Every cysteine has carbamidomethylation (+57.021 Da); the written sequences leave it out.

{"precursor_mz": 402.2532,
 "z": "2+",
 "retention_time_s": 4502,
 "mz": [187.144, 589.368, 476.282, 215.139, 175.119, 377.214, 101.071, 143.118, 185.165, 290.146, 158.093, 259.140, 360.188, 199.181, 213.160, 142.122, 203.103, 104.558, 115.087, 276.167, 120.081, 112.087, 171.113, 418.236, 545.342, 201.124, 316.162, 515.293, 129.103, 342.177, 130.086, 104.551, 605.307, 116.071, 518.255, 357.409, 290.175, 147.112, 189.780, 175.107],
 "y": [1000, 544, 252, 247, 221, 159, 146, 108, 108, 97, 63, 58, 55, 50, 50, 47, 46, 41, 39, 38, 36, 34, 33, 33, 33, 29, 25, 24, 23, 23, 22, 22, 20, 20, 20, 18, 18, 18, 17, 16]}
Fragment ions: y(1) +R = 175.119 | y(2) +T = 276.167 | y(3) +T = 377.214 | y(4) +V = 476.282 | y(5) +L = 589.368 | b(2) +TL = 215.139 | y(1)-17 = 158.093 | y(2)-17 = 259.140 | y(3)-17 = 360.188 | a(2) = 187.144 | TT-28 internal = 175.107 | LV-28 internal = 185.165 | VT internal = 201.124 | TT internal = 203.103 | LV internal = 213.160 | immonium R-17 = 112.087
Assignment: TLLVTTR
Confidence: high, 98%
Close rivals: none
Precursor mass error: +0.7 ppm
Share of listed intensity explained: 76%
Bonds covered: 5 of 6
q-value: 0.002
Source protein: Hydantoinase B/oxoprolinase (L490_2794, A0ABR4RJK1)
Species: Bordetella bronchiseptica
Neutral mass: 802.492 Da

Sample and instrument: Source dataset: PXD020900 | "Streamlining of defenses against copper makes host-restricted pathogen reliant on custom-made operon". The sample under study is from Bordetella bronchiseptica. French press lysis; ultracentrifugation into soluble and insoluble fractions; short SDS-PAGE stacking, one gel slice per sample, in-gel trypsin digestion; nanoLC C18 500 mm, 170 min gradient; Q Exactive HCD top-15 DDA. Sample details: material: cells; medium: Stainer-Scholte medium. Enzyme: trypsin. Spectrometer: Q Exactive.